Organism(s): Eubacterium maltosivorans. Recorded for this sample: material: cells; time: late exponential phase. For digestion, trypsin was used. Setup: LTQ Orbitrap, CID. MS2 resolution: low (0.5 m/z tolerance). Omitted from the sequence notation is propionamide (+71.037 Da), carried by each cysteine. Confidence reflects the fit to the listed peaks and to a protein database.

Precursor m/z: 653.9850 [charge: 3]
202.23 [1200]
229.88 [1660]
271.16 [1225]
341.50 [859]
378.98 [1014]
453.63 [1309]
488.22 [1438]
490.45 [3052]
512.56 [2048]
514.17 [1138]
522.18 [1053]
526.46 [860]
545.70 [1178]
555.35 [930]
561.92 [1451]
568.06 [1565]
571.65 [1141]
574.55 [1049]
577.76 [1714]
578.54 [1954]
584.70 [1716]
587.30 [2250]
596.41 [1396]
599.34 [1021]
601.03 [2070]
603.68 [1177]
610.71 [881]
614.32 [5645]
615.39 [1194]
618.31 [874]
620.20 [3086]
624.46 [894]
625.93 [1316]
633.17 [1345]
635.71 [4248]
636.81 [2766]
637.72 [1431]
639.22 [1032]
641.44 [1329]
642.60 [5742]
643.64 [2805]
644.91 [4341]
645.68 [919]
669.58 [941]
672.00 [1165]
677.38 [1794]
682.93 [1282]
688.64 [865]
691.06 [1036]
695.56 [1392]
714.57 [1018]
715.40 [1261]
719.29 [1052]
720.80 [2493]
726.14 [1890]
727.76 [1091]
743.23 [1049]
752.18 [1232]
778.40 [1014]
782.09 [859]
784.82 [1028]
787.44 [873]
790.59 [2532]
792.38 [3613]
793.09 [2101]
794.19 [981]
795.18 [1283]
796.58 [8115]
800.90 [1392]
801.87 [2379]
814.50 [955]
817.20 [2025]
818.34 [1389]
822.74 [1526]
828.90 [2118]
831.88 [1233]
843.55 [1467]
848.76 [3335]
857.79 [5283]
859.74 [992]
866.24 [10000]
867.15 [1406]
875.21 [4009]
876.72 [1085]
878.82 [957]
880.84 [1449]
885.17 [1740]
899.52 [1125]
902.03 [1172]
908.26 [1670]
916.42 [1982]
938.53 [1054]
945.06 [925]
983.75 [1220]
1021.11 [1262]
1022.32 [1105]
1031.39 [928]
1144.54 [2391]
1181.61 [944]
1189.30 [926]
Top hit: NDFTWKHDEELADLVK
Reliability: 0.95
Mods: none; Calculated mass: 1958.9374 Da; Error: -2.2 ppm; Intensity explained: 15%; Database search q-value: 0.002; Source protein: 4-hydroxy-3-methylbut-2-enyl diphosphate reductase (ispH, A0A2A5TA71); Location: 354-369; Measured neutral mass: 1958.933 Da
Ions assigned: 866.24 (y14^2), 857.79 (b14^2), 792.38 (b6 or y13^2), 587.30 (b9^2), 916.42 (y8), 584.70 (y10^2), 1031.39 (y9), 787.44 (y7)